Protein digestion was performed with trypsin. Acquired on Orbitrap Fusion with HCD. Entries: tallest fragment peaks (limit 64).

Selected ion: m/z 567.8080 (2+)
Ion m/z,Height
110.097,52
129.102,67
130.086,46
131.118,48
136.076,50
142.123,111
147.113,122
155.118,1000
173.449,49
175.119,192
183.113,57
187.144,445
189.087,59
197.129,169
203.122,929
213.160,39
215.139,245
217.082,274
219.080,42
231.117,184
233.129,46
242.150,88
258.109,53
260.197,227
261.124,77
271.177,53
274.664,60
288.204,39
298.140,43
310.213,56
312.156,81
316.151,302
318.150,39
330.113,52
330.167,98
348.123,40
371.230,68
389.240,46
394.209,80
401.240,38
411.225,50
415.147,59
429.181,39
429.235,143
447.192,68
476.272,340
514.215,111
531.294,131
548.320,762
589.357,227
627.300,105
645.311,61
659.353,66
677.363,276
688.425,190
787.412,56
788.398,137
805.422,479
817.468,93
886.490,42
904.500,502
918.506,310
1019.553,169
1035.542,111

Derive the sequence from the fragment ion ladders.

The neutral mass of the precursor (m/z 567.8080, 2+) is 1133.601 Da.

y series, C-terminal residue first, counted from water plus a proton (19.018):
y1 147.113: +128.095 = K
y2 260.197: +113.084 = L/I
y3 389.240: +129.043 = E
y4 476.272: +87.032 = S
y5 589.357: +113.085 = L/I
y6 688.425: +99.068 = V
y7 817.468: +129.043 = E
y8 904.500: +87.032 = S
y9 1035.542: +131.042 = M
MH+ minus the last y ion: 99.07 = V

With a proton (1.007) as the starting point, the b ladder from the N-terminus reads:
b2 231.117: +230.110 = a gap consistent with E + T, or M + V
b3 318.150: +87.033 = S
b4 447.192: +129.042 = E

The peptide comes out as VMSEVISEIK, calculated mass 1133.600 Da. The steps do not tell L from I, so the letters chosen there are not shown by the ladders.

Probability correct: 99%
Fragment assignments:
129.102 y(1)-H2O
130.086 y(1)-NH3
147.113 y(1)
203.122 a(2)
231.117 b(2)
260.197 y(2)
298.140 int SEV-H2O
312.156 int ISE-H2O
316.151 int SEV
318.150 b(3)
330.113 int MSE-H2O
330.167 int ISE
348.123 int MSE
371.230 y(3)-H2O
389.240 y(3)
429.181 b(4)-H2O
429.235 int SEVI
447.192 b(4)
476.272 y(4)
589.357 y(5)
688.425 y(6)
817.468 y(7)
886.490 y(8)-H2O
904.500 y(8)
1035.542 y(9)
Likely also present: ITIQEPYIR, 2+, precursor 566.82. Ions: y(1) 175.119, b(2) 215.139, y(2) 288.204, y(4) 548.320, y(5) 677.363, y(6) 805.422, y(7) 918.506, y(8) 1019.553